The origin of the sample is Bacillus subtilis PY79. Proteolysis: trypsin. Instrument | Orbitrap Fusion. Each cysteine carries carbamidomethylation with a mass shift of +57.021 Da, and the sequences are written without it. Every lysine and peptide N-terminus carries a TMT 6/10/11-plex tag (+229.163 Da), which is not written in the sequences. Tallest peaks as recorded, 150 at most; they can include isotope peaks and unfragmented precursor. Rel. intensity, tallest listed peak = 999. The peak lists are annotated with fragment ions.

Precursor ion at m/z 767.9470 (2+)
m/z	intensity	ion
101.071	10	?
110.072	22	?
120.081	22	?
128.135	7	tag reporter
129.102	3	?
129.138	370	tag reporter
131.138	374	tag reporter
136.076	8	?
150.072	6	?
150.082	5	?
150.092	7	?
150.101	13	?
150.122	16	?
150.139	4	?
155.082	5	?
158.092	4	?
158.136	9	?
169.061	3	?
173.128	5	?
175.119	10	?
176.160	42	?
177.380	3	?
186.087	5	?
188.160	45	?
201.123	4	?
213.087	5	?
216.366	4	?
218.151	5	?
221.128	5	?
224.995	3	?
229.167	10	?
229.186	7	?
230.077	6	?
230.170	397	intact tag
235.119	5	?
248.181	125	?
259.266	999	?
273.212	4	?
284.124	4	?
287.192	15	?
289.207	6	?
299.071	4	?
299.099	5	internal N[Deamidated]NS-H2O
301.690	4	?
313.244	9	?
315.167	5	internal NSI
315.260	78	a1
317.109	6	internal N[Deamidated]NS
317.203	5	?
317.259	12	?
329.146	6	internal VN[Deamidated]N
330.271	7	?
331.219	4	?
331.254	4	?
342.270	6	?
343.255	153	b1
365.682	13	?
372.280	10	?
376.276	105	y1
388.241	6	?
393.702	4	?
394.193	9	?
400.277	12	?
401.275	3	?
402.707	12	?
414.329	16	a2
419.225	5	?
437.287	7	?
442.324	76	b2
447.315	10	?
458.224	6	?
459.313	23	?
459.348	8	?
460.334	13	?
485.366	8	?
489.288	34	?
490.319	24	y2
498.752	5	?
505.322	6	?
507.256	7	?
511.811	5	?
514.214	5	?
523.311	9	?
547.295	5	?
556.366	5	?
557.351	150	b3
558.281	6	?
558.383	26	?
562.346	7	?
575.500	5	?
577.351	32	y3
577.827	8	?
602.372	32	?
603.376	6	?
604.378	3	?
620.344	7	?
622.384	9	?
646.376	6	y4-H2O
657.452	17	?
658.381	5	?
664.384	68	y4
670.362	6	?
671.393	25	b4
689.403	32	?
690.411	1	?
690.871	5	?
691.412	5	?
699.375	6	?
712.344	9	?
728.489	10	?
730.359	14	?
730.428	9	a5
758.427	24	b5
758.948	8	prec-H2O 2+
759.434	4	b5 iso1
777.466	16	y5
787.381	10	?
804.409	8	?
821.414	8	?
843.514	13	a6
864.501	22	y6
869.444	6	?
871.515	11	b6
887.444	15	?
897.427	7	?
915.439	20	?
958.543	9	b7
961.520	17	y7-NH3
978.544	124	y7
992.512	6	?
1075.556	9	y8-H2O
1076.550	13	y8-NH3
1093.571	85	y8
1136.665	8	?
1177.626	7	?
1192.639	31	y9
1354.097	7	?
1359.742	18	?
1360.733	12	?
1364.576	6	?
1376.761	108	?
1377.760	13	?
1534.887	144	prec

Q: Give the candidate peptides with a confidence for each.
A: LVN[Deamidated]NSISSNK [99%]

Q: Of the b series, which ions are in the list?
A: b1, b2, b3, b4, b5, b6 and b7.

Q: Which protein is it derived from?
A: Putative teichuronic acid biosynthesis glycosyltransferase TuaG (tuaG, O32268), residues 205 to 214.